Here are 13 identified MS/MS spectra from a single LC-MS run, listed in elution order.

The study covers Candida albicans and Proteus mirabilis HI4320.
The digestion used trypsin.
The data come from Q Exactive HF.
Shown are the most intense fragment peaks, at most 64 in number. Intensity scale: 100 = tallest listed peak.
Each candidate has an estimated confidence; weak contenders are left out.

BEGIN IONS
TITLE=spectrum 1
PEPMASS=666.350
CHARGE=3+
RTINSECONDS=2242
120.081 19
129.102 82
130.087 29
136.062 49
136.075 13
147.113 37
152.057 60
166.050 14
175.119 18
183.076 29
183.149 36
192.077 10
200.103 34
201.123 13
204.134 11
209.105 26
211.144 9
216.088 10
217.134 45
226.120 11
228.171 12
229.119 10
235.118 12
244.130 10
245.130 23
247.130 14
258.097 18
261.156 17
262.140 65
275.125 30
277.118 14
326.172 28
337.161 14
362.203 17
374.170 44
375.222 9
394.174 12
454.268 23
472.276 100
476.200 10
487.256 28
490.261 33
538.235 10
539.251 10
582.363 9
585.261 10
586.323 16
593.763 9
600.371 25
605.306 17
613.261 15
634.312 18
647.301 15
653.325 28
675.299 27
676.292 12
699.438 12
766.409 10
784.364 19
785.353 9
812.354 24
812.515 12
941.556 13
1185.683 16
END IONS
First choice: AQNSHHHPFEIVKPIDK (confidence 0.99)
Ion assignments:
imm(F) 120.081
y1-H2O 129.102
y1-NH3 130.087
y1 147.113
b2-NH3 183.076
b2 200.103
y2-H2O 244.130
y2 262.140
PID internal 326.172
PFE internal 374.170
y3 375.222
y4-H2O 454.268
y4 472.276
NSHH internal 476.200
PFEI internal 487.256
b5 538.235
y5-H2O 582.363
PFEIV internal 586.323
y5 600.371
a6 647.301
b6 675.299
y6 699.438
a7 784.364
b7 812.354
y7 812.515
y8 941.556
y10 1185.683
Probably co-isolated: AHQTTIM(ox)GNTC(cam)LYGATGGK (3+), giving y2 204.134, b2 209.105, y3 261.156, b3 337.161, y4 362.203, y6 490.261, y7 653.325, y8 766.409

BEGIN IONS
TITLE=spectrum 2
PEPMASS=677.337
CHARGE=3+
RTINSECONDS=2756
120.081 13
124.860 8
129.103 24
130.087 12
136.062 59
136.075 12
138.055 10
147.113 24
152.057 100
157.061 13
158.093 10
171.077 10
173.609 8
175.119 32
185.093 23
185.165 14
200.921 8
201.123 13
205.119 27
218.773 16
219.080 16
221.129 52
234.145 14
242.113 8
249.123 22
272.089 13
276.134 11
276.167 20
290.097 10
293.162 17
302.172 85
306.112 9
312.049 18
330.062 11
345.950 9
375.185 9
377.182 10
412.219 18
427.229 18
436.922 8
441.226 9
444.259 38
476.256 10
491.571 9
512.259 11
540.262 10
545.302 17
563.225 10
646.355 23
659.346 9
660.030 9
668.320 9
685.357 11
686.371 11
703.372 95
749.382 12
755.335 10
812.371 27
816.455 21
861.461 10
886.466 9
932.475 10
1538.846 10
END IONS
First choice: AM(ox)LHAQSGISSDIGTTPATR (confidence 0.99)
Ion assignments:
y1-NH3 158.093
y1 175.119
b2 219.080
SSD-H2O internal 272.089
y2 276.167
SSD internal 290.097
y4-NH3 427.229
y4 444.259
b5 540.262
y5 545.302
y6 646.355
b6 668.320
y7-H2O 685.357
y7 703.372
b8 812.371
y8 816.455
b9-CH4SO 861.461

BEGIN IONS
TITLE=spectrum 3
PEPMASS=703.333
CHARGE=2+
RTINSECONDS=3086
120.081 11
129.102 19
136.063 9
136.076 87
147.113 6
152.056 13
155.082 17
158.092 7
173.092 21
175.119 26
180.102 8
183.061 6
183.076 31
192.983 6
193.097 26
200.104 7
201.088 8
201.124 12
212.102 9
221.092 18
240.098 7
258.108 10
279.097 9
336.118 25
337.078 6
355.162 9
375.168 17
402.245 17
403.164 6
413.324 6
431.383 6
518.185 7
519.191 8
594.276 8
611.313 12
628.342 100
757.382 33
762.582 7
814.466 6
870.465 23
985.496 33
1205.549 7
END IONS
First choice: EAGYDIEPEQVR (confidence 0.99)
Ion assignments:
imm(Y) 136.076
y1-NH3 158.092
a2 173.092
y1 175.119
b2-H2O 183.076
GY-CO internal 193.097
b2 201.088
GY internal 221.092
b3-H2O 240.098
b3 258.108
YD internal 279.097
GYD internal 336.118
PEQ internal 355.162
y3 402.245
b4-H2O 403.164
b5-H2O 518.185
y5-NH3 611.313
y5 628.342
y6 757.382
y7 870.465
y8 985.496

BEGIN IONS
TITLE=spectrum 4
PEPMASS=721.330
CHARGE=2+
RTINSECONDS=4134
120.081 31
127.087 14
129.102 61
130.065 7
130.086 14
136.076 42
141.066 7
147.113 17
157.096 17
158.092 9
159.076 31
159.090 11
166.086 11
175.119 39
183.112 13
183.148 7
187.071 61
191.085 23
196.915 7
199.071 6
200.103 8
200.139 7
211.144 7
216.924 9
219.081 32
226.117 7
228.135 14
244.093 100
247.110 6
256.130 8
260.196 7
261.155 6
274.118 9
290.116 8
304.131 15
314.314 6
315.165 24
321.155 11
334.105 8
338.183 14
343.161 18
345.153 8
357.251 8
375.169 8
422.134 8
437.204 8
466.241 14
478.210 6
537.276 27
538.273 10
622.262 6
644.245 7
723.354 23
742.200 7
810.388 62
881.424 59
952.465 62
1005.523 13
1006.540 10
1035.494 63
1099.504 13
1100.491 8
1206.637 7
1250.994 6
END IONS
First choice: DAGVM(ox)AASWAQYR (confidence 0.99)
Ion assignments:
GV-CO internal 129.102
imm(Y) 136.076
GV internal 157.096
y1-NH3 158.092
a2 159.076
imm(W) 159.090
y1 175.119
b2 187.071
M(ox)A-CO internal 191.085
AQ internal 200.103
M(ox)A internal 219.081
AGV internal 228.135
b3 244.093
VM(ox) internal 247.110
SW internal 274.118
M(ox)AA internal 290.116
GVM(ox) internal 304.131
a4 315.165
y2-NH3 321.155
y2 338.183
b4 343.161
ASW internal 345.153
AGVM(ox) internal 375.169
y3 466.241
y4 537.276
y5 723.354
y6 810.388
y7 881.424
y8 952.465
y9-CH4SO 1035.494
y9 1099.504

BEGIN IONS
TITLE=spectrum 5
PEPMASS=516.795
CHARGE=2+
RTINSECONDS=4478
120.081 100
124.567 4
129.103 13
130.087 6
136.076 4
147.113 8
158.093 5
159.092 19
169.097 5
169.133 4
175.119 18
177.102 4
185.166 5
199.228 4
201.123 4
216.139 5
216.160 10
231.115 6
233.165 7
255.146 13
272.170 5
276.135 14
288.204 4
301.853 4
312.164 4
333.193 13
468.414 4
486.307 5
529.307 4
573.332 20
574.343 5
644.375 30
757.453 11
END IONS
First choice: AGFLASITPR (confidence 0.99)
Ion assignments:
imm(F) 120.081
y1-NH3 158.093
y1 175.119
SI internal 201.123
y2-NH3 255.146
y2 272.170
b3 276.135
y4 486.307
y5 573.332
y6 644.375
y7 757.453

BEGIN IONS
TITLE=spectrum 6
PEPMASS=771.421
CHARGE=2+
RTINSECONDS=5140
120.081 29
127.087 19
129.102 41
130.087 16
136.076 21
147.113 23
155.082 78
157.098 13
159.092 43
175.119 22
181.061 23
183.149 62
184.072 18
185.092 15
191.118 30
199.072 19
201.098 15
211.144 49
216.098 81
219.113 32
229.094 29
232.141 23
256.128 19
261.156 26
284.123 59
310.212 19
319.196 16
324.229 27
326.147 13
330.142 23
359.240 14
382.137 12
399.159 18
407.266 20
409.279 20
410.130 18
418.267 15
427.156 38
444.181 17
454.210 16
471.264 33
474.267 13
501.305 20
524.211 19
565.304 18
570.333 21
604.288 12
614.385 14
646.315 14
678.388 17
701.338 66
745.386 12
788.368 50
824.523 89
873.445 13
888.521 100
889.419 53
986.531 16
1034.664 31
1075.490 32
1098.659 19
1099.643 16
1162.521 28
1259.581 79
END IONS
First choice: SQNNPIPIIM(ox)VTAK (confidence 0.99)
Ion assignments:
y1-H2O 129.102
y1-NH3 130.087
y1 147.113
b2-NH3 199.072
b2 216.098
y3 319.196
IPI internal 324.229
NNP internal 326.147
b3 330.142
y4 418.267
b4-NH3 427.156
b4 444.181
PIIM(ox) internal 471.264
y9 2+ 501.305
b5-NH3 524.211
y5 565.304
PIIM(ox)V internal 570.333
y6-CH4SO 614.385
y6 678.388
y8-CH4SO 824.523
y8 888.521
y10-CH4SO 1034.664
y10 1098.659

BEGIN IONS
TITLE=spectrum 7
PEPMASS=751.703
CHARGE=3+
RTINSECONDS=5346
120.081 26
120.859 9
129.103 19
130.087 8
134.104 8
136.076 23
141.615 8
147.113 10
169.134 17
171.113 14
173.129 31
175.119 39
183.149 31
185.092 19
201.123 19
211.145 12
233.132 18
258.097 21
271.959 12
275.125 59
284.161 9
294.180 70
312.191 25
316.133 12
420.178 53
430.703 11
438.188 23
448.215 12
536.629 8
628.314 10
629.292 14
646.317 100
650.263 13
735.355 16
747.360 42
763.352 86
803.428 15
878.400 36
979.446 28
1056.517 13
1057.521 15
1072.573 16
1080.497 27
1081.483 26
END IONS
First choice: HHYPDLPITVTTMTPTGSER (confidence 0.99)
Ion assignments:
imm(Y) 136.076
TV-CO internal 173.129
y1 175.119
LP-CO internal 183.149
TV internal 201.123
LP internal 211.145
b2 275.125
PIT-H2O internal 294.180
PIT internal 312.191
b3-H2O 420.178
b7 2+ 430.703
b3 438.188
y4 448.215
y6-H2O 628.314
y6-NH3 629.292
y6 646.317
b5 650.263
a6 735.355
y7 747.360
b6 763.352
y8 878.400
y9 979.446
b9-H2O 1056.517
b9-H2O isotope 1057.521
y10 1080.497

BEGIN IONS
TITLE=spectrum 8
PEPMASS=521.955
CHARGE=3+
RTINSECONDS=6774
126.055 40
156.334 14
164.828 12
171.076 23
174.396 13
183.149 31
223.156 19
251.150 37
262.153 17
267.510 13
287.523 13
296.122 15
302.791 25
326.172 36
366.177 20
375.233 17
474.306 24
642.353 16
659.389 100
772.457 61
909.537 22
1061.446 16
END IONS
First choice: ESPLDLHLGQVLSR (confidence 0.90)
Ion assignments:
LH-CO internal 223.156
LH internal 251.150
y2 262.153
b3-H2O 296.122
PLD internal 326.172
DLH internal 366.177
y3 375.233
y4 474.306
y6-NH3 642.353
y6 659.389
y7 772.457
y8 909.537

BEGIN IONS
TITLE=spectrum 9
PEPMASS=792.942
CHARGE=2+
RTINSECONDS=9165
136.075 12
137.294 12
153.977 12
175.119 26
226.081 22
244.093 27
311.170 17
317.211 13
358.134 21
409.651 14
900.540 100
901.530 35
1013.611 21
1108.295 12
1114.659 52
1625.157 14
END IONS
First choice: ENNITIPIMVLTAR (confidence 0.90)
Ion assignments:
y1 175.119
b2-H2O 226.081
b2 244.093
b3 358.134
y8 900.540
y9 1013.611
y10 1114.659

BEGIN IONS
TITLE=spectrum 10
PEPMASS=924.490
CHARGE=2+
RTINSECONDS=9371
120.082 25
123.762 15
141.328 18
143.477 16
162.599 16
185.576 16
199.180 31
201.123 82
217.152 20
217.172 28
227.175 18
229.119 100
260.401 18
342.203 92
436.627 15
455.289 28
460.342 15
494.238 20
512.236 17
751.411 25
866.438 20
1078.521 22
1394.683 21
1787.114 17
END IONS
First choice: DILIITTPDDLTSFQR (confidence 0.90)
Ion assignments:
imm(F) 120.082
IL-CO internal 199.180
a2 201.123
IL internal 227.175
b2 229.119
b3 342.203
b4 455.289
y6 751.411
y7 866.438
y9 1078.521

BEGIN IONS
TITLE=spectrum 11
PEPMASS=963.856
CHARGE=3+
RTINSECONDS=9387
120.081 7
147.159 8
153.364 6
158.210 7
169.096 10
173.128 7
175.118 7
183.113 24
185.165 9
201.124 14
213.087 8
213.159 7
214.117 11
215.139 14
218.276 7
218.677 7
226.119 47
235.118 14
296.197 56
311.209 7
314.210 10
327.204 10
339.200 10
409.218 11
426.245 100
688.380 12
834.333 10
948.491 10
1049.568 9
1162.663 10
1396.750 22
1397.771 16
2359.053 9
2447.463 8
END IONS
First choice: VTLVNPQISPDLSEPHLTFIYVPPGR (confidence 0.90)
Ion assignments:
imm(F) 120.081
a2 173.128
y1 175.118
b2-H2O 183.113
LV-CO internal 185.165
b2 201.124
PD internal 213.087
LV internal 213.159
VN internal 214.117
TL internal 215.139
PQ internal 226.119
PH internal 235.118
b3-H2O 296.197
b3 314.210
LVN internal 327.204
PQI internal 339.200
y4-NH3 409.218
y4 426.245
y6 688.380
y9 1049.568
y10 1162.663
y12 1396.750

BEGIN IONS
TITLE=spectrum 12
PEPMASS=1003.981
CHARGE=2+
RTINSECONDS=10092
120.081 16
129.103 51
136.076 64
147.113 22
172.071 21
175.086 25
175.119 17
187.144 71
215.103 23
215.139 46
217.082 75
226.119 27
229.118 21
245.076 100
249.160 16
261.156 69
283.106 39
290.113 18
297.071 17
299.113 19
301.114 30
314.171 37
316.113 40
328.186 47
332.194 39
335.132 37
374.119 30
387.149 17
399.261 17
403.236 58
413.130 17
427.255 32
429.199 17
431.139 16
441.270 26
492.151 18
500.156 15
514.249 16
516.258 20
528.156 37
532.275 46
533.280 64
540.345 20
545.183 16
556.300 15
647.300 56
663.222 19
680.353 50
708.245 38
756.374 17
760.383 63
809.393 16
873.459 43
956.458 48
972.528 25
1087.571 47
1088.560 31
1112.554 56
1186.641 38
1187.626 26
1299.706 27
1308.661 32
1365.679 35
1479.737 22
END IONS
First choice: DEEGNYLVDVILDEAANK (confidence 0.99)
Ion assignments:
y1-H2O 129.103
imm(Y) 136.076
y1 147.113
GN internal 172.071
VD internal 215.103
a2 217.082
LD internal 229.118
b2 245.076
y2 261.156
EGN-H2O internal 283.106
EGN internal 301.114
VDV internal 314.171
EEG internal 316.113
LVD internal 328.186
y3 332.194
GNY internal 335.132
b3 374.119
DEAA internal 387.149
y4 403.236
b4-H2O 413.130
LVDV internal 427.255
LDEA internal 429.199
b4 431.139
DVIL internal 441.270
b5-NH3 528.156
y5 532.275
b5 545.183
y6 647.300
b6 708.245
y7 760.383
y8 873.459
y9 972.528
y10 1087.571
y11 1186.641
y12 1299.706

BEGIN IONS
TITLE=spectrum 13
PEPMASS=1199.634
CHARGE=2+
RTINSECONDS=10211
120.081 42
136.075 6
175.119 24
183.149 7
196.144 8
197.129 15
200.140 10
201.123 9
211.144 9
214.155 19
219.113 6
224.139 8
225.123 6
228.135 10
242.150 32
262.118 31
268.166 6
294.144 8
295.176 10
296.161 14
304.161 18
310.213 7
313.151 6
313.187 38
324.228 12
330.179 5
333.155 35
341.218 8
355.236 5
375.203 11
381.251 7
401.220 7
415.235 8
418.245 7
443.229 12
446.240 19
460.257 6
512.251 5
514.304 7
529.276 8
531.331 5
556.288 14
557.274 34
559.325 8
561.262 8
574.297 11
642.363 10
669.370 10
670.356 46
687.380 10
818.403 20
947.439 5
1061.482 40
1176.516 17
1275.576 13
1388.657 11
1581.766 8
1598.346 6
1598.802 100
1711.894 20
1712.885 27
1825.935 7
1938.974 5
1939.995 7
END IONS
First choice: QLAFNILPLLVDNEGSIQEER (confidence 0.99)
Ion assignments:
imm(F) 120.081
y1 175.119
LP-CO internal 183.149
NI-CO internal 200.140
SI internal 201.123
LP internal 211.144
a2 214.155
AF internal 219.113
b2-H2O 224.139
b2-NH3 225.123
NI internal 228.135
b2 242.150
FN internal 262.118
b3-H2O 295.176
b3-NH3 296.161
y2 304.161
b3 313.187
ILP internal 324.228
AFN internal 333.155
NIL internal 341.218
FNI internal 375.203
b4-NH3 443.229
LAFN internal 446.240
b4 460.257
b5-H2O 556.288
b5-NH3 557.274
y4 561.262
b5 574.297
b6-H2O 669.370
b6-NH3 670.356
b6 687.380
y7 818.403
y8 947.439
y9 1061.482
y10 1176.516
y11 1275.576
y12 1388.657
y14-NH3 1581.766
y14 1598.802
y15 1711.894
y15 isotope 1712.885